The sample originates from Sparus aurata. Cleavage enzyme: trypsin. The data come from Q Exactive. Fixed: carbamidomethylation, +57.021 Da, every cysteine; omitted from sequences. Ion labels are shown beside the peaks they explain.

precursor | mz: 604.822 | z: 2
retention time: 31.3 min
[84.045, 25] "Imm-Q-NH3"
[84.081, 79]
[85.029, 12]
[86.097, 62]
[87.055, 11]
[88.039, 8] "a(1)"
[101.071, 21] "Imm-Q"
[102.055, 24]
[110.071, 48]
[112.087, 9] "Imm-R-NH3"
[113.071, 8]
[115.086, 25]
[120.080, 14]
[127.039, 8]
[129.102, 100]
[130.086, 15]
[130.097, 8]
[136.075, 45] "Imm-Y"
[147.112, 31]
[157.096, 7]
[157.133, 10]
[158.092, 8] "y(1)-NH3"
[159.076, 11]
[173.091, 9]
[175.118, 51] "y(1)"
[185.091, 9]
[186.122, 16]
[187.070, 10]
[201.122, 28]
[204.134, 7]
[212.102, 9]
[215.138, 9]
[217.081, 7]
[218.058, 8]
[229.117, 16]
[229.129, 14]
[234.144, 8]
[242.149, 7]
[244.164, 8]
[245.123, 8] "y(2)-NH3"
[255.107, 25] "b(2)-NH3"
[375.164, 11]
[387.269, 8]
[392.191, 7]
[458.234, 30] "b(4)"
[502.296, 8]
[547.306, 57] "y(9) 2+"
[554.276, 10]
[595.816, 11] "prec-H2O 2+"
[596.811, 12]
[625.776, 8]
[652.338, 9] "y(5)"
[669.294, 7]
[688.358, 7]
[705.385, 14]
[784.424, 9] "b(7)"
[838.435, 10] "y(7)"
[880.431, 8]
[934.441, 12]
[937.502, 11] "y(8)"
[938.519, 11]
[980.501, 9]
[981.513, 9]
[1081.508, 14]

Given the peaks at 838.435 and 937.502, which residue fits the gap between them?
With a residue mass of 99.068, valine (V) matches the gap of 99.067.

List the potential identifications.
DRVSVVQYSR
Confidence: very strong
Next best: -

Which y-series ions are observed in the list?
y1, y5, y7, y8 and y9.

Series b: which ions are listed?
b4 and b7.